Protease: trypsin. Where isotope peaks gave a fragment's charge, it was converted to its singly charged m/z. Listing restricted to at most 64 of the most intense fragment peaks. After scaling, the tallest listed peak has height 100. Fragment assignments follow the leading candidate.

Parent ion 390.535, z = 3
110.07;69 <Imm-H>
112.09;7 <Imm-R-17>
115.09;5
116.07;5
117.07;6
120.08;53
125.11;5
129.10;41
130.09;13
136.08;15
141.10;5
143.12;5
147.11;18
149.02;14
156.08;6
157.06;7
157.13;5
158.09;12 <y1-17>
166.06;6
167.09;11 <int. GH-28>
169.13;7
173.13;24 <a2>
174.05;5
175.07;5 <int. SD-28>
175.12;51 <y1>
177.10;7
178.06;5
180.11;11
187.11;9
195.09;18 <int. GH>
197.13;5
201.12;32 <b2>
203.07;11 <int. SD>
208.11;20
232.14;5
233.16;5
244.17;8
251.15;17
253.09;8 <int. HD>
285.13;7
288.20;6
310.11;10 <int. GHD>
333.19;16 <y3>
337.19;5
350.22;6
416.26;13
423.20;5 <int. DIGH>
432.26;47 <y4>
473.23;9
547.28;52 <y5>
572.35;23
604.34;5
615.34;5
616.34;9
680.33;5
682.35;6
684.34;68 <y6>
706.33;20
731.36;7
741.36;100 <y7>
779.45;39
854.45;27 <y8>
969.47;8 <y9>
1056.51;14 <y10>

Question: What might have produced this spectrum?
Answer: LSDIGHDVGTR [0.99]

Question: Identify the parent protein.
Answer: Trafficking protein particle complex subunit 5 (LOC118276255, A0A2H1W9Z2, Spodoptera frugiperda), residues 52 to 62.

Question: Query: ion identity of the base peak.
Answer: The annotation at m/z 741.36 is y7, which stands for the last 7 residues (GHDVGTR), charge 1+.

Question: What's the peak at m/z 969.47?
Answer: The peak at m/z 969.47 belongs to y9, i.e. the last 9 residues (DIGHDVGTR), charge 1+.